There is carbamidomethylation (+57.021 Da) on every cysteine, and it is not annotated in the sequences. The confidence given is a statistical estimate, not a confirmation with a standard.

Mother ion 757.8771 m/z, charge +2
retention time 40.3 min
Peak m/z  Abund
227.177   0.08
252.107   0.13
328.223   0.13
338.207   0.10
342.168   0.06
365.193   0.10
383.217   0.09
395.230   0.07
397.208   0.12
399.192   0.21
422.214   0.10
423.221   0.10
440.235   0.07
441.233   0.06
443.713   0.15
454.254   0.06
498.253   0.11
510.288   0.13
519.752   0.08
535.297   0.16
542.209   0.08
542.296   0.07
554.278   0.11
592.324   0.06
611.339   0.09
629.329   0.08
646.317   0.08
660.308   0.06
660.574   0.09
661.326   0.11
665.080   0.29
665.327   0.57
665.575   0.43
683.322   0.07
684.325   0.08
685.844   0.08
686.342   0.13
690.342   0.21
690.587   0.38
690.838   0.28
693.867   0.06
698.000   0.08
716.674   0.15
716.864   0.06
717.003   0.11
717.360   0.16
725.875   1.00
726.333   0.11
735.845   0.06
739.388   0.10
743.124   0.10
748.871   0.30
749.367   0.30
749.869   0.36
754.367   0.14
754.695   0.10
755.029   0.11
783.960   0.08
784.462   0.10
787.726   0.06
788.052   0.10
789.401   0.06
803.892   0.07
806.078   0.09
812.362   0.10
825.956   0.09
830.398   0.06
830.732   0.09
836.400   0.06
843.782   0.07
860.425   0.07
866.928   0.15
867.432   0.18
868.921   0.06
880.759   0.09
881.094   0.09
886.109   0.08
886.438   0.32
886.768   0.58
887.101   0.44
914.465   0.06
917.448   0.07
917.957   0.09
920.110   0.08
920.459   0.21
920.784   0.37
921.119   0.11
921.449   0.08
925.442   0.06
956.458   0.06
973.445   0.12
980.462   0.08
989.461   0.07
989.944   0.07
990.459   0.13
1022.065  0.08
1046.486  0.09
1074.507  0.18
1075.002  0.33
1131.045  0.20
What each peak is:
ion	m/z
b_3	252.107
b_4	365.193
y_3	395.230
b_5	422.214
b_9 2+	443.713
b_6	535.297
y_4	542.296
b_7	592.324
y_5	629.329
prec-CH4SO 2+	725.875
b_8	739.388
prec-H2O 2+	748.871
prec-NH3 2+	749.367
prec-NH3 2+ iso1	749.869
b_9	886.438
b_10	973.445
y_8	980.462
Sequences that fit:
  HGGLGLGFM[Oxidation]SFFTK: 90%
Modified residues: oxidation on M9
Calculated monoisotopic mass: 1513.7388 Da
Error: +0.6 ppm
Order not fixed by the main ion series: H1-G3, F12-K14

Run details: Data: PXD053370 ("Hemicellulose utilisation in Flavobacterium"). Organism: Flavobacterium sp. F52. The peptides result from digestion with trypsin. Mass spectrometer: Orbitrap Fusion.